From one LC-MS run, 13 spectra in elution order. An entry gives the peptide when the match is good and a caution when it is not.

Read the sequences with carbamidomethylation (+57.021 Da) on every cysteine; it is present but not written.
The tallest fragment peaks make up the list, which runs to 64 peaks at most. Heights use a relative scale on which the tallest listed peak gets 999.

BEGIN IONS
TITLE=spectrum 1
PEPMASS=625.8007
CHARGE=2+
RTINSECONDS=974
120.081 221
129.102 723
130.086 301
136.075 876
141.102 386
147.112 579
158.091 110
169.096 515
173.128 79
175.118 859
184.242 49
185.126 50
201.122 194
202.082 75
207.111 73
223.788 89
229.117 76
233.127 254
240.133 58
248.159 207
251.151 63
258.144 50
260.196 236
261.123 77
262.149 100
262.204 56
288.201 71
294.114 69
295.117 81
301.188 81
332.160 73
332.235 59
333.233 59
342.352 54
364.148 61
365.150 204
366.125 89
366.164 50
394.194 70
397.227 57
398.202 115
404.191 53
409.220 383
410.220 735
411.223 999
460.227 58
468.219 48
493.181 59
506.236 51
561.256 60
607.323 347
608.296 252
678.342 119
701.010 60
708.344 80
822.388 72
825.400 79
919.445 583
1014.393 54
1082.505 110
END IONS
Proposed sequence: APYPNTAQSSSK, highly likely
Identified fragments:
| m/z | ion |
|---|---|
| 129.102 | y1-H2O |
| 130.086 | y1-NH3 |
| 136.075 | Y immonium |
| 141.102 | a2 |
| 147.112 | y1 |
| 169.096 | b2 |
| 332.160 | b3 |
| 460.227 | y9++ |
| 708.344 | y7 |
| 822.388 | y8 |
| 919.445 | y9 |
| 1082.505 | y10 |

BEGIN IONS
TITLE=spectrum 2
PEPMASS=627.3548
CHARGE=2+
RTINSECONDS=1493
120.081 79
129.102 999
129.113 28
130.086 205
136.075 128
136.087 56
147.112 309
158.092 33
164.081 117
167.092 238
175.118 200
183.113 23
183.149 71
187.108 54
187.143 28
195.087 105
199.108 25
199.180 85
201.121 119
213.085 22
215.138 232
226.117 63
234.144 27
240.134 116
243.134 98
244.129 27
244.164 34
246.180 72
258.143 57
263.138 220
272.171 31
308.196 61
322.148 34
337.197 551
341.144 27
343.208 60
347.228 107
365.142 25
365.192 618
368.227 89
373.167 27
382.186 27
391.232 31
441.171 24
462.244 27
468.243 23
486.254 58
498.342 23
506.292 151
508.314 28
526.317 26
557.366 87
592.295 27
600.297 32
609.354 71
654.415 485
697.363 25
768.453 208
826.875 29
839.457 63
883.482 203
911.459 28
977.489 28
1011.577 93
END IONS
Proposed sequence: LEKDNPPITVK, almost certain
Identified fragments:
| m/z | ion |
|---|---|
| 129.102 | y1-H2O |
| 130.086 | y1-NH3 |
| 147.112 | y1 |
| 215.138 | a2 |
| 243.134 | b2 |
| 246.180 | y2 |
| 308.196 | internal PPI |
| 347.228 | y3 |
| 373.167 | internal EKD |
| 468.243 | b4-H2O |
| 486.254 | b4 |
| 506.292 | y9++ |
| 508.314 | internal PPITV |
| 557.366 | y5 |
| 600.297 | b5 |
| 654.415 | y6 |
| 768.453 | y7 |
| 883.482 | y8 |
| 1011.577 | y9 |

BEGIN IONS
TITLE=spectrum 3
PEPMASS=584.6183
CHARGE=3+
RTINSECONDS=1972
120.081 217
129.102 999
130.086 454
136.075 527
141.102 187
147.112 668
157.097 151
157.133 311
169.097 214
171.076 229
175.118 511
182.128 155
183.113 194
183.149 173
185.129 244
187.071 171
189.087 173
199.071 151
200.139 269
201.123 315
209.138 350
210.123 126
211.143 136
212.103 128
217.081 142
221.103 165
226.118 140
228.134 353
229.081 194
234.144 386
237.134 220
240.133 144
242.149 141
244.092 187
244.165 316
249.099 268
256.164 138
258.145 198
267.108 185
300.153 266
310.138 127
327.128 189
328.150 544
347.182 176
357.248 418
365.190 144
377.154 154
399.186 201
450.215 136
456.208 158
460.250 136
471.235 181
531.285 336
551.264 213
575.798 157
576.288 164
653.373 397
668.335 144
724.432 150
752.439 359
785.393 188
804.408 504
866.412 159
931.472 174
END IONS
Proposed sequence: KGCPVTAATSDLTSESK, highly likely
Identified fragments:
| m/z | ion |
|---|---|
| 129.102 | y1-H2O |
| 130.086 | y1-NH3 |
| 147.112 | y1 |
| 169.097 | b2-NH3 |
| 234.144 | y2 |
| 450.215 | y4 |
| 551.264 | y5 |
| 785.393 | b8 |
| 866.412 | y8 |

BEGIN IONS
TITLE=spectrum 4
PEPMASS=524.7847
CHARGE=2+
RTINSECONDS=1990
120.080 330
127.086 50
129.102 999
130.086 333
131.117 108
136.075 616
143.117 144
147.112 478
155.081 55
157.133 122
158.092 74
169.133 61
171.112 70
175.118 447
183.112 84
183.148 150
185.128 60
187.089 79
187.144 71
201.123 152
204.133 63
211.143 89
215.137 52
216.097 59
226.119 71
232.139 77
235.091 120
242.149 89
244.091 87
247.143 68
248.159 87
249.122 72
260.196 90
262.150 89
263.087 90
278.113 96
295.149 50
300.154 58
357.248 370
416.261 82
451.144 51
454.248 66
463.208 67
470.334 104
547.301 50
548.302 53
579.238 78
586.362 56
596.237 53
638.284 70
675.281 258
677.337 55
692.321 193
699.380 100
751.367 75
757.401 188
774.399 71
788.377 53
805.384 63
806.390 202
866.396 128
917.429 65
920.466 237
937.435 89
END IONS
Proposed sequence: KYGDDLPIK, almost certain
Identified fragments:
| m/z | ion |
|---|---|
| 129.102 | y1-H2O |
| 130.086 | y1-NH3 |
| 136.075 | Y immonium |
| 147.112 | y1 |
| 260.196 | y2 |
| 357.248 | y3 |
| 451.144 | internal YGDD |
| 470.334 | y4 |
| 579.238 | b5 |
| 692.321 | b6 |
| 757.401 | y7 |
| 920.466 | y8 |
Another precursor seems to contribute: LADINYEGR (2+, m/z 525.76): y1 175.118, b2 185.128, y2 232.139, b3 300.154, y5 638.284, y6 751.367, y7 866.396, y8 937.435

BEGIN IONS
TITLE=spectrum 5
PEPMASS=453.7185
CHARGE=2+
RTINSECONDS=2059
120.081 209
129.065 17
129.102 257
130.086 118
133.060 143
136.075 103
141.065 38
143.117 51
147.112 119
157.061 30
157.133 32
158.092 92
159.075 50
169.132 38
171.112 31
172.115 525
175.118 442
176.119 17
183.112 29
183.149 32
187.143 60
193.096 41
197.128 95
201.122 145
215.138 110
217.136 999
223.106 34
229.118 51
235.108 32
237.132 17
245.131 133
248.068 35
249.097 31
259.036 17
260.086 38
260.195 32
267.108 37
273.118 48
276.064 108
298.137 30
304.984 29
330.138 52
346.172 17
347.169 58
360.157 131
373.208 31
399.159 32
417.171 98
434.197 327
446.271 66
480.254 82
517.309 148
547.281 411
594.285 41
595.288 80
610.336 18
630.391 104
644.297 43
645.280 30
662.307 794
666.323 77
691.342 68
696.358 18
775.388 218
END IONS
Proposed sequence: MLDISGDR, almost certain
Identified fragments:
| m/z | ion |
|---|---|
| 158.092 | y1-NH3 |
| 175.118 | y1 |
| 176.119 | y1 isotope |
| 183.112 | internal IS-H2O |
| 201.122 | internal IS |
| 217.136 | a2 |
| 229.118 | internal LD |
| 245.131 | b2 |
| 260.086 | internal SGD |
| 273.118 | y2-NH3 |
| 330.138 | y3-NH3 |
| 347.169 | y3 |
| 360.157 | b3 |
| 417.171 | y4-NH3 |
| 434.197 | y4 |
| 547.281 | y5 |
| 644.297 | y6-H2O |
| 645.280 | y6-NH3 |
| 662.307 | y6 |
| 775.388 | y7 |

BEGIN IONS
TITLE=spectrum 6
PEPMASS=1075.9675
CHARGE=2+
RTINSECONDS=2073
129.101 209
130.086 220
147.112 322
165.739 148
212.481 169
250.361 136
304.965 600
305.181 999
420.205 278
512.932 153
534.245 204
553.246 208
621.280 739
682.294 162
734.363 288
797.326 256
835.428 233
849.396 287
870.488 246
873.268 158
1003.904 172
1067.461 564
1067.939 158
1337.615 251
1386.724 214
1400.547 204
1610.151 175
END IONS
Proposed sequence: QFQGHTDGASCIDISNDGTK, highly likely
Identified fragments:
| m/z | ion |
|---|---|
| 129.101 | y1-H2O |
| 130.086 | y1-NH3 |
| 147.112 | y1 |
| 305.181 | y3 |
| 420.205 | y4 |
| 534.245 | y5 |
| 553.246 | y10-NH3++ |
| 621.280 | y6 |
| 682.294 | b6-NH3 |
| 734.363 | y7 |
| 797.326 | b7-NH3 |
| 849.396 | y8 |
| 1067.461 | p-NH3++ |
| 1337.615 | y13 |
| 1400.547 | b13-NH3 |

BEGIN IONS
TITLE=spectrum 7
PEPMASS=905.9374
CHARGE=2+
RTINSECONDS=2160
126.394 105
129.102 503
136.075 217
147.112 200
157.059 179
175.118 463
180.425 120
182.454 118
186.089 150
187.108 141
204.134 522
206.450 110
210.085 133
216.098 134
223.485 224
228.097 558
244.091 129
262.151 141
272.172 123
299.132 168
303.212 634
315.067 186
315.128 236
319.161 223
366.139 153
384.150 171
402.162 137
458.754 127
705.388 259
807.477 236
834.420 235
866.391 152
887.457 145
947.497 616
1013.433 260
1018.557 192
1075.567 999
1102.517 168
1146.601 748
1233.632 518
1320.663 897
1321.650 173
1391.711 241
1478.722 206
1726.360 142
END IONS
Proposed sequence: ASSSSASSAGALESSLDRK, almost certain
Identified fragments:
| m/z | ion |
|---|---|
| 129.102 | y1-H2O |
| 147.112 | y1 |
| 216.098 | internal SAG |
| 228.097 | b3-H2O |
| 303.212 | y2 |
| 315.128 | b4-H2O |
| 402.162 | b5-H2O |
| 705.388 | y6 |
| 834.420 | y7 |
| 947.497 | y8 |
| 1018.557 | y9 |
| 1075.567 | y10 |
| 1146.601 | y11 |
| 1233.632 | y12 |
| 1320.663 | y13 |
| 1391.711 | y14 |
| 1478.722 | y15 |

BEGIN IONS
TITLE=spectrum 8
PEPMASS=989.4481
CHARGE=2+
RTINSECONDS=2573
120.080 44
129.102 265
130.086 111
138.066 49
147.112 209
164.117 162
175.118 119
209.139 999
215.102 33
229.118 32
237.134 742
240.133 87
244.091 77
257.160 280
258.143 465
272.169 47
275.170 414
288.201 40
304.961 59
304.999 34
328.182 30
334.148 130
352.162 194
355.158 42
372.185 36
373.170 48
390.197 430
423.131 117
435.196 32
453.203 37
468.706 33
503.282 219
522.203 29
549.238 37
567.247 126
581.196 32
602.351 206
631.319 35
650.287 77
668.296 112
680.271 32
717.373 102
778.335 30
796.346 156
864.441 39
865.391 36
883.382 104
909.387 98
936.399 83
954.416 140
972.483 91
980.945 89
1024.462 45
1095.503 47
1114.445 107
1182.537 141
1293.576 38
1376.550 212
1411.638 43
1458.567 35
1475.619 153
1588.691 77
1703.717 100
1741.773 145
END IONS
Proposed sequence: HVDTNTQSACFDVIDQK, almost certain
Identified fragments:
| m/z | ion |
|---|---|
| 120.080 | F immonium |
| 129.102 | y1-H2O |
| 130.086 | y1-NH3 |
| 147.112 | y1 |
| 209.139 | a2 |
| 215.102 | internal VD |
| 229.118 | internal ID |
| 237.134 | b2 |
| 244.091 | internal DQ |
| 257.160 | y2-H2O |
| 258.143 | y2-NH3 |
| 275.170 | y2 |
| 328.182 | internal DVI |
| 334.148 | b3-H2O |
| 352.162 | b3 |
| 372.185 | y3-H2O |
| 373.170 | y3-NH3 |
| 390.197 | y3 |
| 423.131 | internal CFD |
| 435.196 | b4-H2O |
| 453.203 | b4 |
| 468.706 | b9-H2O++ |
| 503.282 | y4 |
| 549.238 | b5-H2O |
| 567.247 | b5 |
| 602.351 | y5 |
| 650.287 | b6-H2O |
| 668.296 | b6 |
| 680.271 | b12-NH3++ |
| 717.373 | y6 |
| 778.335 | b7-H2O |
| 796.346 | b7 |
| 864.441 | y7 |
| 865.391 | b8-H2O |
| 883.382 | b8 |
| 936.399 | b9-H2O |
| 954.416 | b9 |
| 980.945 | p-NH3++ |
| 1024.462 | y8 |
| 1095.503 | y9 |
| 1114.445 | b10 |
| 1182.537 | y10 |
| 1293.576 | y11-NH3 |
| 1376.550 | b12 |
| 1411.638 | y12 |
| 1458.567 | b13-NH3 |
| 1475.619 | b13 |
| 1588.691 | b14 |
| 1703.717 | b15 |
| 1741.773 | y15 |

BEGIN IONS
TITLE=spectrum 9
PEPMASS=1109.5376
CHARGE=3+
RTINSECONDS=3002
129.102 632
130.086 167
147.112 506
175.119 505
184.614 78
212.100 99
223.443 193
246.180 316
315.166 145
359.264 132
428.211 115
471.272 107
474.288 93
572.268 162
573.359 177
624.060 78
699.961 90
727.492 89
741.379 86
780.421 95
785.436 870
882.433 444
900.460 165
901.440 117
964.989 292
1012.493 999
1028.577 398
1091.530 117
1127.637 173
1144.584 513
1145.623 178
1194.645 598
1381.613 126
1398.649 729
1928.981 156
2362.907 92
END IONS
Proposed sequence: KADQEGPGVSSENVPESSSSNIVKDPDVDIVK, highly likely
Identified fragments:
| m/z | ion |
|---|---|
| 129.102 | y1-H2O |
| 130.086 | y1-NH3 |
| 147.112 | y1 |
| 246.180 | y2 |
| 315.166 | b3 |
| 359.264 | y3 |
| 428.211 | internal PGVSS |
| 474.288 | y4 |
| 572.268 | b5 |
| 573.359 | y5 |
| 785.436 | y7 |
| 882.433 | b9 |
| 900.460 | y8 |
| 964.989 | y18++ |
| 1028.577 | y9 |
| 1127.637 | y10 |
| 1381.613 | b14-NH3 |
| 1398.649 | b14 |
| 1928.981 | y18 |

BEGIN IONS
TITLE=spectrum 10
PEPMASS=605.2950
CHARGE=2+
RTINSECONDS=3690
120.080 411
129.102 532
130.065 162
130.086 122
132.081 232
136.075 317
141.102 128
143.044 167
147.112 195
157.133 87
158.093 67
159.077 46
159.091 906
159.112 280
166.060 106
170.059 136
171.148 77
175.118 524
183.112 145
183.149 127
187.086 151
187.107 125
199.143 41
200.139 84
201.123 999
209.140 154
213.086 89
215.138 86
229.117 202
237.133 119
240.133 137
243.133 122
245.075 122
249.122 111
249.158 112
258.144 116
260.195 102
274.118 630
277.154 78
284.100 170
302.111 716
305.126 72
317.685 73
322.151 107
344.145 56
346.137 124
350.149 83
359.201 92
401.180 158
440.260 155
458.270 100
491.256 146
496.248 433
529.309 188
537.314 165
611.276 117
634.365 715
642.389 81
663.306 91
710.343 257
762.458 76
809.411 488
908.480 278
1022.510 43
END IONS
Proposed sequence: DWVVVDYGTR, almost certain
Identified fragments:
| m/z | ion |
|---|---|
| 136.075 | Y immonium |
| 158.093 | y1-NH3 |
| 159.091 | W immonium |
| 175.118 | y1 |
| 274.118 | a2 |
| 284.100 | b2-H2O |
| 302.111 | b2 |
| 401.180 | b3 |
| 496.248 | y4 |
| 611.276 | y5 |
| 710.343 | y6 |
| 809.411 | y7 |
| 908.480 | y8 |
Another precursor seems to contribute: DLWYLETEKPPPPAR (3+, m/z 604.65): b2 229.117, y4 440.260, y5 537.314, y6 634.365, y7 762.458

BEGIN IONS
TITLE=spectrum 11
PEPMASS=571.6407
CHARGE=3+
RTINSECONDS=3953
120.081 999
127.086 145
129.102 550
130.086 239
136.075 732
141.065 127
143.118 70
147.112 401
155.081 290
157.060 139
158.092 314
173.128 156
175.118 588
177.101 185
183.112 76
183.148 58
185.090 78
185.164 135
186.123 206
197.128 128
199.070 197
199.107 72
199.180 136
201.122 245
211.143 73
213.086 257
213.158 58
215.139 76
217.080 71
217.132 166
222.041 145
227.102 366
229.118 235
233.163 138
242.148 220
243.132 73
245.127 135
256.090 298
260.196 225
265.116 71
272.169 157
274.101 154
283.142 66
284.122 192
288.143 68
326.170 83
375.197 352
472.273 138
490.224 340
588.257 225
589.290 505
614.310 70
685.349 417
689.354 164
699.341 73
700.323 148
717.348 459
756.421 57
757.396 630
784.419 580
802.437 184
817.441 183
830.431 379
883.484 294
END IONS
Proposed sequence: KAEALEAAIQNLNEAK, about even
Identified fragments:
| m/z | ion |
|---|---|
| 129.102 | y1-H2O |
| 130.086 | y1-NH3 |
| 147.112 | y1 |
| 183.112 | b2-NH3 |
| 201.122 | y2-NH3 |
| 756.421 | a8 |
| 757.396 | y14++ |
| 784.419 | b8 |

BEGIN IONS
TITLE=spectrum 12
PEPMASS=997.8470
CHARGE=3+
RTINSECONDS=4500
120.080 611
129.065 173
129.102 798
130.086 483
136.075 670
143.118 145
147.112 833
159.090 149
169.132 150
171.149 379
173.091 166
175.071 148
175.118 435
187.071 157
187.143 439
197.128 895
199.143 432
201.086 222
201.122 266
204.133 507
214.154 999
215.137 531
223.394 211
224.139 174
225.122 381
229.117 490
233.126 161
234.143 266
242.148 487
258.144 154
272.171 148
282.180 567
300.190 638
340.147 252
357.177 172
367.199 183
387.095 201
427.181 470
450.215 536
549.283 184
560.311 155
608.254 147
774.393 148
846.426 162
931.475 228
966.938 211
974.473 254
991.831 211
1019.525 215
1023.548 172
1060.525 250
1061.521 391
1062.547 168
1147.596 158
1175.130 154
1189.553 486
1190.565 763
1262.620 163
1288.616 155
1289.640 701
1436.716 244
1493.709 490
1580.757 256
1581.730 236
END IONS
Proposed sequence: QLDSSNSTIAILQTEKDKLDLEVTDSK, highly likely
Identified fragments:
| m/z | ion |
|---|---|
| 129.102 | y1-H2O |
| 130.086 | y1-NH3 |
| 147.112 | y1 |
| 214.154 | a2 |
| 224.139 | b2-H2O |
| 225.122 | b2-NH3 |
| 234.143 | y2 |
| 242.148 | b2 |
| 340.147 | b3-NH3 |
| 357.177 | b3 |
| 427.181 | b4-NH3 |
| 450.215 | y4 |
| 549.283 | y5 |
| 774.393 | y7-NH3 |
| 931.475 | y16++ |
| 991.831 | p-H2O+++ |
| 1019.525 | y9 |
| 1023.548 | y18++ |
| 1147.596 | y10 |
| 1262.620 | y11 |

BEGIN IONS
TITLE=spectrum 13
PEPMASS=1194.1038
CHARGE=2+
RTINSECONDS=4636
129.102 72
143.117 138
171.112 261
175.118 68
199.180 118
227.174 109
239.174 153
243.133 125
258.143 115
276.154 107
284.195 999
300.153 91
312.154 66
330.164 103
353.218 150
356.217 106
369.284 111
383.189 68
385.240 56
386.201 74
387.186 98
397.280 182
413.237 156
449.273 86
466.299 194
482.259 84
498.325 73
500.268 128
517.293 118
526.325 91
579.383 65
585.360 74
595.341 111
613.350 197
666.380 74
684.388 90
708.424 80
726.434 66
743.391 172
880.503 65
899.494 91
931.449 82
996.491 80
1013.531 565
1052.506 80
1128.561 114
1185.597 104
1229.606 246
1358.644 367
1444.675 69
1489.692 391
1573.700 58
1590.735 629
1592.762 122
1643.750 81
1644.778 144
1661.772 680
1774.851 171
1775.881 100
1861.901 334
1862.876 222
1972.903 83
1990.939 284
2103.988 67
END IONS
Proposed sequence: GLLIESLATMETDNRPELQEK, almost certain
Identified fragments:
| m/z | ion |
|---|---|
| 129.102 | y1-H2O |
| 143.117 | a2 |
| 171.112 | b2 |
| 199.180 | internal LL-CO |
| 227.174 | internal LL |
| 243.133 | internal IE |
| 258.143 | y2-H2O |
| 276.154 | y2 |
| 284.195 | b3 |
| 312.154 | internal IES-H2O |
| 330.164 | internal IES |
| 356.217 | internal LIE |
| 369.284 | a4 |
| 386.201 | y3-H2O |
| 387.186 | y3-NH3 |
| 397.280 | b4 |
| 498.325 | a5 |
| 500.268 | y4-NH3 |
| 517.293 | y4 |
| 526.325 | b5 |
| 585.360 | a6 |
| 595.341 | b6-H2O |
| 613.350 | b6 |
| 708.424 | b7-H2O |
| 726.434 | b7 |
| 743.391 | y6 |
| 880.503 | b9-H2O |
| 899.494 | y7 |
| 931.449 | y16++ |
| 996.491 | y8-NH3 |
| 1013.531 | y8 |
| 1052.506 | y18++ |
| 1128.561 | y9 |
| 1185.597 | p-NH3++ |
| 1229.606 | y10 |
| 1358.644 | y11 |
| 1489.692 | y12 |
| 1573.700 | y13-NH3 |
| 1590.735 | y13 |
| 1643.750 | y14-H2O |
| 1661.772 | y14 |
| 1774.851 | y15 |
| 1861.901 | y16 |
| 1972.903 | y17-H2O |
| 1990.939 | y17 |
| 2103.988 | y18 |

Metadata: The sample comes from Mus musculus. Sample details: material: male germ cells; fraction: fraction 1. The proteins underwent trypsin digestion. Mass spectrometer Q Exactive HF, fragmentation HCD.